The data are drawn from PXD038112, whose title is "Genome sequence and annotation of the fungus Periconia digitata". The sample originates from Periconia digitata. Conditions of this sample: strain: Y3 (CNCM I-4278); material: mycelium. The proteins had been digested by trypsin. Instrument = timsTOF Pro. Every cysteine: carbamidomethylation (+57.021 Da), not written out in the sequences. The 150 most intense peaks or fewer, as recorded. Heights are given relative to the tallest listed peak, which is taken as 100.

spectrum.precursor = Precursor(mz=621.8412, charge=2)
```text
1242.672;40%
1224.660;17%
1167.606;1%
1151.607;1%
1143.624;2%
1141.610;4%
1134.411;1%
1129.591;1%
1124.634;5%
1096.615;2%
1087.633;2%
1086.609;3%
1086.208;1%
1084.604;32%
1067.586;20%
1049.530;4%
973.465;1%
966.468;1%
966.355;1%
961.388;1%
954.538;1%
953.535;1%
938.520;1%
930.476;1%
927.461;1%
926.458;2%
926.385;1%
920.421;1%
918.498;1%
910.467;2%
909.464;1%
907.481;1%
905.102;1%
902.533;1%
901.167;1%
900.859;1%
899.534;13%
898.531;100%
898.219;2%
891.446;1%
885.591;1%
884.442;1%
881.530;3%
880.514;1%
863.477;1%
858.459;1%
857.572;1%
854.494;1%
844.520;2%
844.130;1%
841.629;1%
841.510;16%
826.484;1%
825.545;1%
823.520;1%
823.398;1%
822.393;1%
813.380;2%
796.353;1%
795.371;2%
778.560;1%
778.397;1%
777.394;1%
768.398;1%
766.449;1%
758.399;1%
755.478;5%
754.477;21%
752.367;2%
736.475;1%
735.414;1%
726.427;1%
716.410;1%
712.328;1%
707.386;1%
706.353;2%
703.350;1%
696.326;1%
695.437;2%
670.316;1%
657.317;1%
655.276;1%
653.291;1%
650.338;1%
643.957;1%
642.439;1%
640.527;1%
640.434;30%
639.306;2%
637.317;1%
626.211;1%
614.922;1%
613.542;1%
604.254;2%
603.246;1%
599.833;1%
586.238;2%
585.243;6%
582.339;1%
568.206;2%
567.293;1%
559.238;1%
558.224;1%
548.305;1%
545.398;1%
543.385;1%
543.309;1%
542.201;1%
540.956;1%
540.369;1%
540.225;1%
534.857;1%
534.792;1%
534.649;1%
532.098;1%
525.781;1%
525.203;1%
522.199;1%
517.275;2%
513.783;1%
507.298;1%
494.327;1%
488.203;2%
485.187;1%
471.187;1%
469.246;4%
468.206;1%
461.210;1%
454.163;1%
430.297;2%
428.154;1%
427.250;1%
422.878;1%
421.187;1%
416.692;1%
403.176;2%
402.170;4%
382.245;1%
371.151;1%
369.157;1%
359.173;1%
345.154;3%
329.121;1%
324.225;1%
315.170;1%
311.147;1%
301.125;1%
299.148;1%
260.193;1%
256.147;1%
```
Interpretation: TGWGSNPLLGLK [secure]
Molecular formula: C57H91N15O16 | Calculated mass: 1241.6768 Da | Cleavages seen: 10 of 11 | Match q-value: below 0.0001 | From protein: arginine--tRNA ligase (PDIGIT_LOCUS2517, A0A9W4XI94) | Organism: Periconia digitata | Measured neutral mass: 1241.668 Da
Assignments: 260.19 [y2] | 301.13 [GWG internal] | 324.23 [PLL internal] | 345.15 [b3] | 402.17 [b4] | 403.18 [b4 isotope] | 430.30 [y4] | 471.19 [b5-H2O] | 494.33 [PLLGL internal] | 543.39 [y5] | 585.24 [b6-H2O] | 603.25 [b6] | 640.43 [y6] | 754.48 [y7] | 755.48 [y7 isotope] | 795.37 [b8-H2O] | 796.35 [b8-NH3] | 813.38 [b8] | 841.51 [y8] | 880.51 [y9-H2O] | 898.53 [y9] | 899.53 [y9 isotope] | 926.46 [b9] | 927.46 [b9 isotope] | 966.47 [b10-NH3] | 1067.59 [y10-NH3] | 1084.60 [y10] | 1141.61 [y11] | 1242.67 [p]